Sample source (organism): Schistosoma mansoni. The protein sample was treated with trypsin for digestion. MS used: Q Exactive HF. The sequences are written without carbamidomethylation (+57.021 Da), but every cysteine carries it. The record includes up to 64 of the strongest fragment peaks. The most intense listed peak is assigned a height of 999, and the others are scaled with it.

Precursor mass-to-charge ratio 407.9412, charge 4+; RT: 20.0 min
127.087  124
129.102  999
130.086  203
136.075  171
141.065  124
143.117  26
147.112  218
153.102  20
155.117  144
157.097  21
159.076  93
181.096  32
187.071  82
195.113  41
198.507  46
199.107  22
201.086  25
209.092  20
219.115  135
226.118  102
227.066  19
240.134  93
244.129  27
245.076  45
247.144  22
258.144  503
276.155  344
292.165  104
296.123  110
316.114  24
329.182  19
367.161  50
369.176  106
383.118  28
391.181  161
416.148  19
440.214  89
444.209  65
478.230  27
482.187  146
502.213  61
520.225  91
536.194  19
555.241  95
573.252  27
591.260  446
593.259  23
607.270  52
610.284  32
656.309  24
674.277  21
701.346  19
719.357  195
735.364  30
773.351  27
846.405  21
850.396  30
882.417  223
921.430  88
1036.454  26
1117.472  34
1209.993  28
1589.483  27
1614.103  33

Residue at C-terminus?
Lysine, symbol K.

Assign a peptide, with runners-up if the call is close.
M[Oxidation]VADADKYKAEDEK 0.99

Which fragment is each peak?
129.102 [y1-H2O], 130.086 [y1-NH3], 136.075 [immonium Y], 147.112 [y1], 159.076 [internal AD-CO], 187.071 [internal AD], 201.086 [internal AE], 219.115 [a2], 227.066 [internal ED-H2O], 244.129 [internal DK], 245.076 [internal ED], 258.144 [y2-H2O], 276.155 [y2], 292.165 [internal KY], 316.114 [internal AED], 329.182 [internal KAE], 369.176 [b4-CH4SO], 391.181 [y3], 440.214 [b5-CH4SO], 444.209 [internal KAED], 478.230 [internal ADKY], 502.213 [y4-H2O], 520.225 [y4], 555.241 [b6-CH4SO], 573.252 [y5-H2O], 591.260 [y5], 656.309 [y11^2], 701.346 [y6-H2O], 719.357 [y6], 882.417 [y7]